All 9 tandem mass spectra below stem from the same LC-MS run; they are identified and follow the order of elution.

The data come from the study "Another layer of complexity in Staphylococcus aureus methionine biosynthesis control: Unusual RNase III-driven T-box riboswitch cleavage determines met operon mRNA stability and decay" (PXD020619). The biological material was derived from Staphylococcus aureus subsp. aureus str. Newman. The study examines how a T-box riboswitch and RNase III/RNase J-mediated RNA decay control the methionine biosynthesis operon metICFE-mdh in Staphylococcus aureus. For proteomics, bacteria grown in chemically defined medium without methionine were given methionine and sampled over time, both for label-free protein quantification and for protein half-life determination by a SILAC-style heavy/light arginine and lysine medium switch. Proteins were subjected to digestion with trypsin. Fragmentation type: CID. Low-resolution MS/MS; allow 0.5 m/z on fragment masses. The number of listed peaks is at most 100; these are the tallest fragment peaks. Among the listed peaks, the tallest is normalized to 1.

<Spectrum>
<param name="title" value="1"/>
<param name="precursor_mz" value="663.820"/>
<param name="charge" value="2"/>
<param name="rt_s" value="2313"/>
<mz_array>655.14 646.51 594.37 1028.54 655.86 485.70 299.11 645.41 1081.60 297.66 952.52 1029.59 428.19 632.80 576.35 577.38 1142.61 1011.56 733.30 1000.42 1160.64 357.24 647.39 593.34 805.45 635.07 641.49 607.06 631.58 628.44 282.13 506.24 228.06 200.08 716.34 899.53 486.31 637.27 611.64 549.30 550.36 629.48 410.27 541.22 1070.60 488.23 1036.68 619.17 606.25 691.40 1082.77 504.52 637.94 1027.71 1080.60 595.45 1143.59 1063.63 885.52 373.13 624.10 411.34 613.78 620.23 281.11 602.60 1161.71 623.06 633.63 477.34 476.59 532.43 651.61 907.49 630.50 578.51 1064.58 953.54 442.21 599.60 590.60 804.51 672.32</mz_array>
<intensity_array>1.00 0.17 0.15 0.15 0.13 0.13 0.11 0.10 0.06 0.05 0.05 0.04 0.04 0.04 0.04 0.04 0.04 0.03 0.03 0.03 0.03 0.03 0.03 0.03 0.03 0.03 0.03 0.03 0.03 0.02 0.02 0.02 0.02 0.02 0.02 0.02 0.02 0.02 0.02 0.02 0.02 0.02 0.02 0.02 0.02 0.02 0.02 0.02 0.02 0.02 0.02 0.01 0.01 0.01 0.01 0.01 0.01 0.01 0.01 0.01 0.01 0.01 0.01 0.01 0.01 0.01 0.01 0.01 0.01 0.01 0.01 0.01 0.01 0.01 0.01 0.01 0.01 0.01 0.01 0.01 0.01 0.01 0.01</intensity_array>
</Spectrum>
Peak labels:
  299.11 y2
  428.19 y3
  594.37 y4
  485.70 y7 2+
  607.06 y9 2+
  228.06 b2
  357.24 b3
  733.30 b6
  1028.54 b8
  1142.61 b9
  282.13 y2-NH3
  576.35 y4-H2O
  577.38 y4-NH3
  805.45 y6-H2O
  952.52 y7-H2O
  1081.60 y8-H2O
  716.34 b6-NH3
  1011.56 b8-NH3
  200.08 a2
  655.14 p-H2O 2+
  578.51 y4-NH3 iso1
  595.45 y4 iso1
  953.54 y7-H2O iso1
  1029.59 b8 iso1
  1082.77 y8-H2O iso1
  1143.59 b9 iso1
Match: NIEFNDR(+10)ENR(+10) - 0.99

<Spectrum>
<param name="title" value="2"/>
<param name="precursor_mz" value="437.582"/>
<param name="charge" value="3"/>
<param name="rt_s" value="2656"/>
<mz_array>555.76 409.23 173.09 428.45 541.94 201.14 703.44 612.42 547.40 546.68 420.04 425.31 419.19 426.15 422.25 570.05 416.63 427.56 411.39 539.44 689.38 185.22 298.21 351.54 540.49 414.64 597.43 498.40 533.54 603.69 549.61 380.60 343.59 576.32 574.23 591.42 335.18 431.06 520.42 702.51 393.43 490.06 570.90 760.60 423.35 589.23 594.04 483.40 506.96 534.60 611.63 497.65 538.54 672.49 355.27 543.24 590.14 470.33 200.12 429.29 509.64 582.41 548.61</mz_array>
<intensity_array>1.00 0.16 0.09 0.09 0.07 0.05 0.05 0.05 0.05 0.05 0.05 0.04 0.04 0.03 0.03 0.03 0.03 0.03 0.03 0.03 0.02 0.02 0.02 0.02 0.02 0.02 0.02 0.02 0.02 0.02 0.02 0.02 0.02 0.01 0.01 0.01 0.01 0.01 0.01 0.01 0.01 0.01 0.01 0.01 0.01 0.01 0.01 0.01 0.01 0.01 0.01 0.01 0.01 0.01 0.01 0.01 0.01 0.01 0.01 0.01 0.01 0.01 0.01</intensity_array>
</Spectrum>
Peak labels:
  555.76 y9 2+
  612.42 y10 2+
  201.14 b2
  298.21 b3-H2O
  173.09 a2
Match: SLDK(+8)VYNQTVK(+8) - 0.99

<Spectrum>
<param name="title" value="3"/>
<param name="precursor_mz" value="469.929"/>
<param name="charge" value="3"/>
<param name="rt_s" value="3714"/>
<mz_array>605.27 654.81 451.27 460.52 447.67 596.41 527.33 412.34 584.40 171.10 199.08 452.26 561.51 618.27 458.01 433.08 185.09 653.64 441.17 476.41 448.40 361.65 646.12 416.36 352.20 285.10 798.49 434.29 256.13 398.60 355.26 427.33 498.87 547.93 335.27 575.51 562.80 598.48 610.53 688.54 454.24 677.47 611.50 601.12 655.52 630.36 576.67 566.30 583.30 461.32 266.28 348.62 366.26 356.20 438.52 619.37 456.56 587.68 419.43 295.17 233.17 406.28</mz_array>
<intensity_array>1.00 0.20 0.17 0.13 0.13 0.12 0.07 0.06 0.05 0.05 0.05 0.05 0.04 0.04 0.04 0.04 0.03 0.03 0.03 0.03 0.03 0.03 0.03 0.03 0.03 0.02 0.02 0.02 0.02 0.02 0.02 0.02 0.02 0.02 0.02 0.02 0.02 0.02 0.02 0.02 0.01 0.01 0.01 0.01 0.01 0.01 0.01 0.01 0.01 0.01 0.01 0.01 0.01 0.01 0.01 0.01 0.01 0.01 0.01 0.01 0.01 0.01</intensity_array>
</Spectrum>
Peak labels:
  185.09 y1
  256.13 y2
  412.34 y4
  584.40 y6
  605.27 y11 2+
  654.81 y12 2+
  199.08 b2
  596.41 y11-H2O 2+
  171.10 a2
Match: VVDK(+8)INFGDGVAR(+10) - 0.99

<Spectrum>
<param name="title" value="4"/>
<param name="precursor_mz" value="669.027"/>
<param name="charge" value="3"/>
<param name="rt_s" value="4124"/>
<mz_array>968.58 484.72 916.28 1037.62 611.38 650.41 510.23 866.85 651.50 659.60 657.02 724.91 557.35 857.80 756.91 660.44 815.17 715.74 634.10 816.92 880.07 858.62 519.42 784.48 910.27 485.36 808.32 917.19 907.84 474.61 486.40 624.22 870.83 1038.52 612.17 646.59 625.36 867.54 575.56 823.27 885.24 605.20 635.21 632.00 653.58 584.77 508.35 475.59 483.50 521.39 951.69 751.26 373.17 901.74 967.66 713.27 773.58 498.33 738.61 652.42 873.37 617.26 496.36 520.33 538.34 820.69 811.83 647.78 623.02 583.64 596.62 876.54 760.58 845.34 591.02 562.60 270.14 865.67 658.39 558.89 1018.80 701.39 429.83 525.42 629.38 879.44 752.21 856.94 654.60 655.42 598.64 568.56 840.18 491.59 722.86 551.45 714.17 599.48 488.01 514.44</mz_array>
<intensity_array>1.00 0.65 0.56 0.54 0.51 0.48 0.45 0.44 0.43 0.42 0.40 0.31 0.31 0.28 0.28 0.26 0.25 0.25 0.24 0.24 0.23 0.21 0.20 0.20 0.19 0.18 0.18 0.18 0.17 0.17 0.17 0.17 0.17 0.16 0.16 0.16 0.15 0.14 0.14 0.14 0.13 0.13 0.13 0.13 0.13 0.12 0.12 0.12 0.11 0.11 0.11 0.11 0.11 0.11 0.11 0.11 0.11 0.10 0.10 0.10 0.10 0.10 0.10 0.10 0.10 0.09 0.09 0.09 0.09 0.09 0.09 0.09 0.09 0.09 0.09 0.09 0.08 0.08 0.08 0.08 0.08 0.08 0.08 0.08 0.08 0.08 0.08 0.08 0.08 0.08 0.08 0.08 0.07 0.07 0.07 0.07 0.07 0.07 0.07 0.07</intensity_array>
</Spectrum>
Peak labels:
  373.17 y3
  557.35 y5
  784.48 y7
  968.58 y9
  484.72 y9 2+
  880.07 y17 2+
  1037.62 b10
  519.42 b10 2+
  611.38 b12 2+
  724.91 b14 2+
  760.58 b15 2+
  816.92 b16 2+
  659.60 b13-H2O 2+
  1038.52 b10 iso1
Match: FVEK(+8)PAQGTAPSNLAIMGR(+10) - 0.99

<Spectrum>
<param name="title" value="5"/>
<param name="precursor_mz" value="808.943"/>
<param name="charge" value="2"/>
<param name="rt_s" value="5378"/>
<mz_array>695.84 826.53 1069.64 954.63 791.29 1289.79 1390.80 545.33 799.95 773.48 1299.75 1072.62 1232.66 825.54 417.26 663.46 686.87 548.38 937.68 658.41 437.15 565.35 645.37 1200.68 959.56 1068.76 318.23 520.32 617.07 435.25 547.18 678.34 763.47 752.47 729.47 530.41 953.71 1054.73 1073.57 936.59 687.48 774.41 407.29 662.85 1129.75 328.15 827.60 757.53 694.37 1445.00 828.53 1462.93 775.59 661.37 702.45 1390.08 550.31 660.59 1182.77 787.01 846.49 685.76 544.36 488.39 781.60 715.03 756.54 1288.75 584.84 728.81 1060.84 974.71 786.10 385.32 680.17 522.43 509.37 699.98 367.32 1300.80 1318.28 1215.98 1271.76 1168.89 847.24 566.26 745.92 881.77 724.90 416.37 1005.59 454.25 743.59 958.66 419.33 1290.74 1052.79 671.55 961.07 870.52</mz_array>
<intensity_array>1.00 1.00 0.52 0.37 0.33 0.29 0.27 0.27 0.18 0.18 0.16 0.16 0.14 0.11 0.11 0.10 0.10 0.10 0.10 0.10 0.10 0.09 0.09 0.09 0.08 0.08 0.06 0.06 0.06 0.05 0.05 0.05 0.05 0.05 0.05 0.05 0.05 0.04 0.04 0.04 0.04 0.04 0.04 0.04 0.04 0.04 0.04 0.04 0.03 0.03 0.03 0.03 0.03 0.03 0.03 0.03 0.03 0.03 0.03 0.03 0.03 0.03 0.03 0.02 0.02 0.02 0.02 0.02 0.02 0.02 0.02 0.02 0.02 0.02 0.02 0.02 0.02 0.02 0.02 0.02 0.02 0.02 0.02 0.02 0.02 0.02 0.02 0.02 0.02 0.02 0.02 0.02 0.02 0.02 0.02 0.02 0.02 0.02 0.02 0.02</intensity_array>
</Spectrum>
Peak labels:
  318.23 y2
  417.26 y3
  488.39 y4
  545.33 y5
  658.41 y6
  729.47 y7
  826.53 y8
  954.63 y9
  1069.64 y10
  1232.66 y11
  617.07 y11 2+
  1289.79 y12
  1390.80 y13
  695.84 y13 2+
  752.47 y14 2+
  328.15 b3
  385.32 b4
  548.38 b5
  663.46 b6
  791.29 b7
  959.56 b9
  1072.62 b10
  1129.75 b11
  1200.68 b12
  1299.75 b13
  1462.93 b14
  936.59 y9-H2O
  686.87 y13-H2O 2+
  367.32 b4-H2O
  530.41 b5-H2O
  645.37 b6-H2O
  773.48 b7-H2O
  870.52 b8-H2O
  1054.73 b10-H2O
  1182.77 b12-H2O
  520.32 a5
  763.47 a7
  799.95 p-H2O 2+
  827.60 y8 iso1
  1073.57 b10 iso1
  1290.74 y12 iso1
  1300.80 b13 iso1
Match: LITGYDQPALGAVYK(+8) - 0.99

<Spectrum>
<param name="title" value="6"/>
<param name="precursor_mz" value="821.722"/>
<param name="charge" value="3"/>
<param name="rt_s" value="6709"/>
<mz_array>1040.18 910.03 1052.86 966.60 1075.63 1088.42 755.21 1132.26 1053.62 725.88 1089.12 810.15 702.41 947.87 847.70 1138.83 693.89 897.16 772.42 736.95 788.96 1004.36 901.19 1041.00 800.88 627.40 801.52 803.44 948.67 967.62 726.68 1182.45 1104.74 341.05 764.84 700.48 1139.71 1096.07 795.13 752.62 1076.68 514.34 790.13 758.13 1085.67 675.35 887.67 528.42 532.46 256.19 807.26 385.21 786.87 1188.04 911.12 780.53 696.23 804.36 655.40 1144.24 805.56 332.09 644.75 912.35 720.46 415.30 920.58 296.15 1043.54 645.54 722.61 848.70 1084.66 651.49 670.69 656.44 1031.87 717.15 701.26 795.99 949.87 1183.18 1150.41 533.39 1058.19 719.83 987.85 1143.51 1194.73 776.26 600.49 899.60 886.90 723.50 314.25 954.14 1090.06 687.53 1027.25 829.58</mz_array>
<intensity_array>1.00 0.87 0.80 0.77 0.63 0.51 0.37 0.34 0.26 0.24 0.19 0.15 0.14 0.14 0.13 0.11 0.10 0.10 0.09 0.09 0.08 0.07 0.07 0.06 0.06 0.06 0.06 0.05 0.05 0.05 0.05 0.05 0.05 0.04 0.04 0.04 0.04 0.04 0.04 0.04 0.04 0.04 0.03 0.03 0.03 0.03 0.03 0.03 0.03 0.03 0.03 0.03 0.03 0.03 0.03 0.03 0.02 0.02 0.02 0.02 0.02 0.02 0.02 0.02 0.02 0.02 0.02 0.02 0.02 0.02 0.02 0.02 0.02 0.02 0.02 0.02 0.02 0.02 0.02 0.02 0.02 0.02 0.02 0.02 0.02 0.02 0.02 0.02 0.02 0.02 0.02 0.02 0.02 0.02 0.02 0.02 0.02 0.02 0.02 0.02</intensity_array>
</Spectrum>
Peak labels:
  256.19 y2
  780.53 y7
  655.40 y12 2+
  736.95 y13 2+
  772.42 y14 2+
  910.03 y16 2+
  966.60 y17 2+
  1040.18 y18 2+
  693.89 y18 3+
  1075.63 y19 2+
  1132.26 y20 2+
  788.96 y21 3+
  385.21 b4
  532.46 b5
  920.58 b8
  1104.74 b20 2+
  296.15 b3-H2O
  514.34 b5-H2O
  627.40 b6-H2O
  755.21 y20 3+ or b13-H2O 2+
Match: VTLAFLC(cam)DAYDEEGVEGSK(+8)DAR(+10) - 0.99

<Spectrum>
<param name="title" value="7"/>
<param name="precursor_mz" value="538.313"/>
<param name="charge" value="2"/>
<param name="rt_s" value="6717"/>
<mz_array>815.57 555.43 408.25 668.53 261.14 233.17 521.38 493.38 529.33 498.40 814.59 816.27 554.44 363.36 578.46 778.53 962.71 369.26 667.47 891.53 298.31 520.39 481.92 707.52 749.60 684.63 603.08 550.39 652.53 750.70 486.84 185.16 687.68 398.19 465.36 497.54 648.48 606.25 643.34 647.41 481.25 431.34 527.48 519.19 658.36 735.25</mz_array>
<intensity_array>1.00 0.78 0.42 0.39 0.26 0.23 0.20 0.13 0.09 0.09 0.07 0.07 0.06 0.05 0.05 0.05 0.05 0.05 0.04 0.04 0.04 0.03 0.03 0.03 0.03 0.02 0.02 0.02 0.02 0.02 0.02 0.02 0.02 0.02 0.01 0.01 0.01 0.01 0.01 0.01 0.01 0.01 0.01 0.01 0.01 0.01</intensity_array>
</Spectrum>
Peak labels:
  298.31 y2
  369.26 y3
  498.40 y4
  555.43 y5
  668.53 y6
  815.57 y7
  962.71 y8
  481.92 y8 2+
  261.14 b2
  408.25 b3
  521.38 b4
  578.46 b5
  707.52 b6
  778.53 b7
  891.53 b8
  233.17 a2
  493.38 a4
  529.33 p-H2O 2+
Match: LFFIGEAIR(+10) - 0.99

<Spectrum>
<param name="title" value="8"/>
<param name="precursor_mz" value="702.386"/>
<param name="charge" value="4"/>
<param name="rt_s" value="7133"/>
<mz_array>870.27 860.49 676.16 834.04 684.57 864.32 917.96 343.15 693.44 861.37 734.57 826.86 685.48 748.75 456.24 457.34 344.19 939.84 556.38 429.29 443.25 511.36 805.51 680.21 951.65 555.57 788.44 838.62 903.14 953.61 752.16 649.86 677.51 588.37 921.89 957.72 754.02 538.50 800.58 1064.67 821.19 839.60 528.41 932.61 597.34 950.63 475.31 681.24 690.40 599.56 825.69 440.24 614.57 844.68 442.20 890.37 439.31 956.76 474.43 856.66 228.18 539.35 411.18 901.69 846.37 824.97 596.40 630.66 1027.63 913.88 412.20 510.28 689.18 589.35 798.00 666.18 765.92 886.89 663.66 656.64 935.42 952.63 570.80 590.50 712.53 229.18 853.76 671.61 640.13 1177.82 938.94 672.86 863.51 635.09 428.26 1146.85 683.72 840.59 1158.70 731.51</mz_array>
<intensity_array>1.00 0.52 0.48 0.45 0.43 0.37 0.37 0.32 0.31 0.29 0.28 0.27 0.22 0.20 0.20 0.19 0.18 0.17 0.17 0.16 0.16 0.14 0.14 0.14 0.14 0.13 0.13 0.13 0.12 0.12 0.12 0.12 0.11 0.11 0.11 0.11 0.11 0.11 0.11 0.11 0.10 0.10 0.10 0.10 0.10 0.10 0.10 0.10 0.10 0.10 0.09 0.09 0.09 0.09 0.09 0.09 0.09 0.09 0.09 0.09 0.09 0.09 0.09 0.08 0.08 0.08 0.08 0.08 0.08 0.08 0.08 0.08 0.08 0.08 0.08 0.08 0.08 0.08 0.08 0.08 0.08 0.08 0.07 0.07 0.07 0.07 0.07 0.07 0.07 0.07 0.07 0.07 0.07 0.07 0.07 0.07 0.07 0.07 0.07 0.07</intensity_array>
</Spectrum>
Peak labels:
  953.61 y8
  635.09 y11 2+
  834.04 y15 2+
  765.92 y21 3+
  1027.63 b10
  570.80 b11 2+
  712.53 b14 2+
  599.56 b12 2+ or y10 2+
  805.51 y14 2+ or b16 2+
  870.27 b17 2+ or y24 3+
Match: VVSLLHGSYALGLLDAEDK(+8)DTIYVAK(+8) - 0.98

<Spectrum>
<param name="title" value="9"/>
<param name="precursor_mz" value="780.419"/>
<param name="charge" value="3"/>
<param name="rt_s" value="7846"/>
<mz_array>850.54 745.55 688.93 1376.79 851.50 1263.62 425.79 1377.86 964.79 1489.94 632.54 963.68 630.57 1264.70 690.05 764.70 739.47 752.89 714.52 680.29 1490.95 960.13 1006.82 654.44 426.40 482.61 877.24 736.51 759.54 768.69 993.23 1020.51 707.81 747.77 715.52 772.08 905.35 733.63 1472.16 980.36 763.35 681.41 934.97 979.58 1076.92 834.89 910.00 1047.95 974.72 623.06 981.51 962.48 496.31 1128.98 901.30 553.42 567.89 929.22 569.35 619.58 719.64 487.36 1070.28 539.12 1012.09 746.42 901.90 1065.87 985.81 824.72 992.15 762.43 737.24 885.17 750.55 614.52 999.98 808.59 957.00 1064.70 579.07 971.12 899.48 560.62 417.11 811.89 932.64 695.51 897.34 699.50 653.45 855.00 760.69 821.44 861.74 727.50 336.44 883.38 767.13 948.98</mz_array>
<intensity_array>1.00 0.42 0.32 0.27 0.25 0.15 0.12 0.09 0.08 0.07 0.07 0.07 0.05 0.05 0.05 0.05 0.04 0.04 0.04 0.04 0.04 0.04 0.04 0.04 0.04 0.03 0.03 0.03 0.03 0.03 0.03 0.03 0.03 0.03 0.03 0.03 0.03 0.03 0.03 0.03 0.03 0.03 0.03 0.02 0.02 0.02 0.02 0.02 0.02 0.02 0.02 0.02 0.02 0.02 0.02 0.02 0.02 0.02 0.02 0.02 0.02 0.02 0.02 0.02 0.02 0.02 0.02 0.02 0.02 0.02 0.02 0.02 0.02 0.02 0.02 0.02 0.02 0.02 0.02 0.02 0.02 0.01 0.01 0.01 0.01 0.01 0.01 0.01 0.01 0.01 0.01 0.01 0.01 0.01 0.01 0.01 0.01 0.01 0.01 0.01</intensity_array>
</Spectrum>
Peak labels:
  553.42 y5
  654.44 y6
  850.54 y8
  425.79 y8 2+
  905.35 y17 2+
  630.57 b6
  1263.62 b12
  1489.94 b14
  745.55 b14 2+
  993.23 b19 2+
  759.54 b7-H2O
  688.93 y13 2+ or b13 2+
  1376.79 y13 or b13
  760.69 b7-H2O iso1
  851.50 y8 iso1
  1264.70 b12 iso1
  1490.95 b14 iso1
Match: IGMTQVFGENGELIPVTVVEAK(+8) - 0.90